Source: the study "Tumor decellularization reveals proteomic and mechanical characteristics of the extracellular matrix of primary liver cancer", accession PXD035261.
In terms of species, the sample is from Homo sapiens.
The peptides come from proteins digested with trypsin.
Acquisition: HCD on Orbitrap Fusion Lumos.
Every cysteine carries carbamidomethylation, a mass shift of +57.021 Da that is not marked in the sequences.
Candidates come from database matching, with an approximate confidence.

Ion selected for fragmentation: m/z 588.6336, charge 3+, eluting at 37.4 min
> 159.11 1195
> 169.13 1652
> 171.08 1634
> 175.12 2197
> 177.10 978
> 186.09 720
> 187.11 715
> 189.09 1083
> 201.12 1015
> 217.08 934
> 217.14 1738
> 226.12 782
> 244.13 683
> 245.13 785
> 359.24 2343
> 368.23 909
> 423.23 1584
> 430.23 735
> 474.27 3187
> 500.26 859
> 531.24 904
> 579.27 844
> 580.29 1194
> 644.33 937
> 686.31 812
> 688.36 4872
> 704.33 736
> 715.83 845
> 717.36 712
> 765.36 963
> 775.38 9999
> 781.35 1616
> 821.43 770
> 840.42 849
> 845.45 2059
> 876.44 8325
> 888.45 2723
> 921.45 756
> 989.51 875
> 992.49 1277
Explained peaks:
175.12	y1 +R
359.24	y3 +AI
474.27	y4 +D
688.36	y6 +VD
876.44	y8 +TS
245.13	b2 +IM
704.33	b6
888.45	b8 +AI
217.14	a2
159.11	internal SV-28
171.08	internal TS-18
187.11	internal SV
189.09	internal TS
217.08	internal SE
244.13	internal DK
Top hit: IMDKSEAITSVDDAIR - 99%
Theoretical neutral mass: 1762.8771 Da
Matched intensity: 49%
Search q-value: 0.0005
Neutral mass: 1762.879 Da